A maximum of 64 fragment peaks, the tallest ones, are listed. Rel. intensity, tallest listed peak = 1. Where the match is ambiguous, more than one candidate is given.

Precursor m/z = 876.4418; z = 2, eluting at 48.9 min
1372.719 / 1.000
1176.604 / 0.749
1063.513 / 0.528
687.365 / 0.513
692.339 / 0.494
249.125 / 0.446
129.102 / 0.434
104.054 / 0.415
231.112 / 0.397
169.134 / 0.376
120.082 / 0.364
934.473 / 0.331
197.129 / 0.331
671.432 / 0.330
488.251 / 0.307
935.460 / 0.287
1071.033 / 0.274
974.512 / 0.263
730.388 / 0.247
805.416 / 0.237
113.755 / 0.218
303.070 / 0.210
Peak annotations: 488.251 y4; 692.339 y6; 805.416 y7; 934.473 y8; 1063.513 y9; 1176.604 y10; 1372.719 y12; 249.125 b2; 231.112 b2-H2O; 169.134 PV-CO internal; 197.129 PV internal; 104.054 imm. M; 120.082 imm. F
Rank 1: FTMPVLEELGFSPER
Conf.: 0.99
Next best: none close
Theoretical neutral mass: 1750.8600 Da | Precursor mass error: +5.2 ppm | Explained intensity: 68% | Bonds covered: 8 of 14 | Protein: Heterodisulfide reductase subunit F (GFC01_12495, A0A6N7IV98) | Location: 220-234 | Precursor neutral mass: 1750.869 Da | Residues whose order the peaks leave open: F1-T2, P4-V5, G10-F11, S12-R15

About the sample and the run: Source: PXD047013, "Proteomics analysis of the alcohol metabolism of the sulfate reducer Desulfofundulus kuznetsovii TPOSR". The sample analysed here came from Desulfofundulus sp. TPOSR. Sample conditions: strain: TPOSR (DSM 110707); genome: GCF_011393055.1; material: cells; treatment: lactate (20 mM) as electron donor; time: mid-exponential phase. The digesting enzyme was trypsin. Note that the data were acquired on Orbitrap Exploris 480 with HCD fragmentation.